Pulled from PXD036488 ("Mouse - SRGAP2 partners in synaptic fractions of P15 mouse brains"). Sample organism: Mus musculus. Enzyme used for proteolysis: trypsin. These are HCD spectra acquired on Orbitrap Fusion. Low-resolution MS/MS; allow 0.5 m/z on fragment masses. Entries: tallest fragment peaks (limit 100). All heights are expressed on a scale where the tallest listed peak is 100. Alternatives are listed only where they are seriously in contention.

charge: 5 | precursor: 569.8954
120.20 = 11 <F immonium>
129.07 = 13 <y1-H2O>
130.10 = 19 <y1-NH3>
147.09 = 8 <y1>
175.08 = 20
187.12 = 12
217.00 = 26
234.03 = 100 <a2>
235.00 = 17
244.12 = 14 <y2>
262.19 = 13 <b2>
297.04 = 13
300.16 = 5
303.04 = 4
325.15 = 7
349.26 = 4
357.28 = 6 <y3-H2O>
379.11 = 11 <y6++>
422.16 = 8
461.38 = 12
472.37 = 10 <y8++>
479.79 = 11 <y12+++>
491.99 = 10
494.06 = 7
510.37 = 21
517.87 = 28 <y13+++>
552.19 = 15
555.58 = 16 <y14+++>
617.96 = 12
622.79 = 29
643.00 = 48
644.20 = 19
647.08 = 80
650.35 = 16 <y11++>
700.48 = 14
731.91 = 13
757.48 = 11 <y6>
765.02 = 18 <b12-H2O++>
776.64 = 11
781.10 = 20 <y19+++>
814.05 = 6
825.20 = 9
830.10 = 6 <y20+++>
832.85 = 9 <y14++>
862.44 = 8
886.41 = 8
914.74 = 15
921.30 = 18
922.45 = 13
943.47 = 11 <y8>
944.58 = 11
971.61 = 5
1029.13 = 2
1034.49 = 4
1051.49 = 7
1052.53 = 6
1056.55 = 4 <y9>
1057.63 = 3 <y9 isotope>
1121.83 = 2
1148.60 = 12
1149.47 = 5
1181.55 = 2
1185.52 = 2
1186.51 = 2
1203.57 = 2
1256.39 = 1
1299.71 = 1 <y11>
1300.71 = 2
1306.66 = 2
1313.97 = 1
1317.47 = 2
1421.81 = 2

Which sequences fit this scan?
NFPFERLYDLNHNEIGELIRMPK
Reliability: 99%
Runners-up: none

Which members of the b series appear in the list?
b2.

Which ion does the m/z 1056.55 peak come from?
That's y9 at m/z 1056.55, in other words the last 9 residues (IGELIRMPK), charge 1+.